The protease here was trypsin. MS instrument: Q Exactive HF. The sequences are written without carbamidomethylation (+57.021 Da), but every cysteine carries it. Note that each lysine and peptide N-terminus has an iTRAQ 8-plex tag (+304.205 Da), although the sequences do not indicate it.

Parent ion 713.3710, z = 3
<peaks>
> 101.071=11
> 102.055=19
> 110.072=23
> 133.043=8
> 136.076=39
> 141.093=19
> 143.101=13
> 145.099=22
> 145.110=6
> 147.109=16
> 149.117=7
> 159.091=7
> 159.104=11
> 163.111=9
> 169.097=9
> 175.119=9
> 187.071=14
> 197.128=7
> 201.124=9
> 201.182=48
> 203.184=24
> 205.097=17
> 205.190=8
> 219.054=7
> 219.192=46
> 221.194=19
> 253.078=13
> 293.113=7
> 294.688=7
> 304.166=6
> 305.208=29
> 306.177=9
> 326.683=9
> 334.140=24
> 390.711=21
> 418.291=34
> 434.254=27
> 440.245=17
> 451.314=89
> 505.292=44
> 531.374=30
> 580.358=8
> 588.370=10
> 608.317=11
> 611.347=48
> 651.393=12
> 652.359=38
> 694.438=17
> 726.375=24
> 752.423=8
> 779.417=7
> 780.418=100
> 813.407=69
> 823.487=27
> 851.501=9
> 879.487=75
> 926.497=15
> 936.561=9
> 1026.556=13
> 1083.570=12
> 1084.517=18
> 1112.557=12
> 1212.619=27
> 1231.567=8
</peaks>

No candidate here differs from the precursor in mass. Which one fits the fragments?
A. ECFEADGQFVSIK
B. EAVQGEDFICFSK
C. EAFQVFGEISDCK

C

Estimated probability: 0.99
What each peak is:
- y(1), 451.314
- y(2), 611.347
- y(2)^2, 306.177
- y(3), 726.375
- y(4), 813.407
- y(5), 926.497
- y(7), 1112.557
- b(1), 434.254
- b(2), 505.292
- b(3), 652.359
- b(4), 780.418
- b(5), 879.487
- b(6), 1026.556
- b(7), 1083.570
- b(8), 1212.619
- a(4), 752.423
- internal GE, 187.071
- internal IS, 201.124
- internal FG, 205.097
- internal VFG, 304.166
- internal FGE, 334.140
- Imm-Q, 101.071
- Imm-E, 102.055
- Imm-C(cam), 133.043